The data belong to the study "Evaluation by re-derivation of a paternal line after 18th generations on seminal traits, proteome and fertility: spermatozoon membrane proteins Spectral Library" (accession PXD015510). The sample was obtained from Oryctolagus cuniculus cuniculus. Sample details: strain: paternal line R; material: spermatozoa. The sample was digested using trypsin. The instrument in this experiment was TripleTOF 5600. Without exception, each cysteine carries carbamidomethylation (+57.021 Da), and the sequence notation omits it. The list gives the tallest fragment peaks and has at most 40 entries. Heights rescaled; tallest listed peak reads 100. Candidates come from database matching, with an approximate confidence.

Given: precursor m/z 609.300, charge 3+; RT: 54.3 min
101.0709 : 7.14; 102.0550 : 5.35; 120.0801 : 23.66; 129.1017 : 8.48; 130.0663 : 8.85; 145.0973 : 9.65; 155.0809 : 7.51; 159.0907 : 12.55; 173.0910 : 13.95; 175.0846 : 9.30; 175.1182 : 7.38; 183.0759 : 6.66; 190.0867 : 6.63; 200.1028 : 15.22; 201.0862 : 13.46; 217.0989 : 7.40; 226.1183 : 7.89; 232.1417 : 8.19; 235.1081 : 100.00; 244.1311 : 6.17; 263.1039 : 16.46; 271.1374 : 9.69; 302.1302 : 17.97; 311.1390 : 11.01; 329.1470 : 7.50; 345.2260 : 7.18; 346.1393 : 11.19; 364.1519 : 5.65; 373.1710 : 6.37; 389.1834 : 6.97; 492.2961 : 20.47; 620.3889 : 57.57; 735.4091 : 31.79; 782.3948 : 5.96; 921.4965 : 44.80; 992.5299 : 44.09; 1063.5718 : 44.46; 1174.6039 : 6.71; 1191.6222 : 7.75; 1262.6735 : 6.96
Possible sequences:
#1 DFTAEAQAAWDKFLGR, firm
PTMs: none
Elemental formula: C83H120N22O25
Share of listed intensity explained: 86%
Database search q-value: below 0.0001
Measured neutral mass: 1824.878 Da
Order not shown by the fragments: D1-F2, A4-E5
Annotated peaks: 101.07 Q immonium, 102.06 E immonium, 120.08 F immonium, 145.10 int. TA-CO, 155.08 int. TA-H2O, 159.09 W immonium, 173.09 int. TA, 175.12 y1+, 183.08 int. AE-H2O, 200.10 int. AQ, 201.09 int. AE, 232.14 y2+, 235.11 a2+, 244.13 int. DK, 263.10 b2+, 329.15 int. EAQ, 345.23 y3+, 346.14 b3-H2O+, 364.15 b3+, 373.17 int. TAEA, 492.30 y4+, 620.39 y5+, 735.41 y6+, 782.39 y14++, 921.50 y7+, 992.53 y8+, 1063.57 y9+, 1174.60 y10-NH3+, 1191.62 y10+, 1262.67 y11+